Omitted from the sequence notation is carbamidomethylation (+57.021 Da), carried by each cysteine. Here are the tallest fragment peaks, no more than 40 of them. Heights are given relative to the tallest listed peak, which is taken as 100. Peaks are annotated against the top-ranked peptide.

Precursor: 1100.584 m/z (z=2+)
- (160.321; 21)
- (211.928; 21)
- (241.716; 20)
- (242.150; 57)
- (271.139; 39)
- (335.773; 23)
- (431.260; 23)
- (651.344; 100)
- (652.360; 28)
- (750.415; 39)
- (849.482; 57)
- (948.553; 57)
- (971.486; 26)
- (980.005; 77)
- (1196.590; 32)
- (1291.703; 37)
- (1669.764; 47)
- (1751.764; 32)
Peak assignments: 431.260 -> y4; 651.344 -> y6; 750.415 -> y7; 849.482 -> y8; 948.553 -> y9; 980.005 -> y18++; 242.150 -> b2; 971.486 -> y18-NH3++
Best hit: LQPESQNLNEVVVVGYGVQK
Confidence: 0.90
Alternative assignments: none
Modifications: none
Monoisotopic mass: 2199.1535 Da
Explained intensity: 59%
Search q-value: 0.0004
Organism: Flavobacterium johnsoniae

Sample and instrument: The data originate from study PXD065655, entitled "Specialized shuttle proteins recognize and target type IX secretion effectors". The sample was obtained from Flavobacterium johnsoniae. Sample details: strain: CJ1827 (streptomycin-resistant derivative of ATCC 17061); material: cell lysate; medium: Casitone Yeast Extract (CYE); extract: anti-GFP co-immunoprecipitation after DSSO cross-linking. Peptides were generated by digestion with trypsin. Data were collected on Q Exactive Plus. Peaks come from MaxQuant's processed lists, in which most multiply charged fragments are given as 1+.